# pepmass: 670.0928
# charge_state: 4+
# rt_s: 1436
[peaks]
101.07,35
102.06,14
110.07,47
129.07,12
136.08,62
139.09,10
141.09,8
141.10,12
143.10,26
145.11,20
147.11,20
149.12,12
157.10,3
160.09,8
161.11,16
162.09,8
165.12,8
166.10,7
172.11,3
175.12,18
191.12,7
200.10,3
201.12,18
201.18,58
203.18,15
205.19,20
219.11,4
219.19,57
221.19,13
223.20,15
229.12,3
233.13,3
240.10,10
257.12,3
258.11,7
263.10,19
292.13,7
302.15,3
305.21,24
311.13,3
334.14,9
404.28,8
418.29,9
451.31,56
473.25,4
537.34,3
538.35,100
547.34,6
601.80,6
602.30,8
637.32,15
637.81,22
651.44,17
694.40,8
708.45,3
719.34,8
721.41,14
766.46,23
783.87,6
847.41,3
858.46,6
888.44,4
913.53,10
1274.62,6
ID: (+304.21)-TTVDHSQ(+0.98)EAYQQAFDISK(+304.21)
Estimated probability: 0.90
Other contenders: none in contention
Formula: C103[13C]14H181N29[15N]2O40
Calculated monoisotopic mass: 2676.3492 Da
Matched intensity: 47%
Backbone bonds with an ion: 12 of 17
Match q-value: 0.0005
Neutral mass: 2676.342 Da
Order not fixed by the main ion series: T1-D4, Q7-E8
Fragment assignments: 451.31 is y1; 538.35 is y2; 651.44 is y3; 766.46 is y4; 913.53 is y5; 721.41 is b4; 858.46 is b5; 473.25 is b6(2+); 602.30 is b8(2+); 1274.62 is b9; 637.81 is b9(2+); 719.34 is b10(2+); 847.41 is b12(2+); 334.14 is internal AFD; 101.07 is Imm-Q; 102.06 is Imm-E; 110.07 is Imm-H; 136.08 is Imm-Y; 305.21 is tag ion

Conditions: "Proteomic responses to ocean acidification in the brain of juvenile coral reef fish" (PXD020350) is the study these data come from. Sample species: Acanthochromis polyacanthus. The protease used was trypsin. The instrument was Q Exactive HF.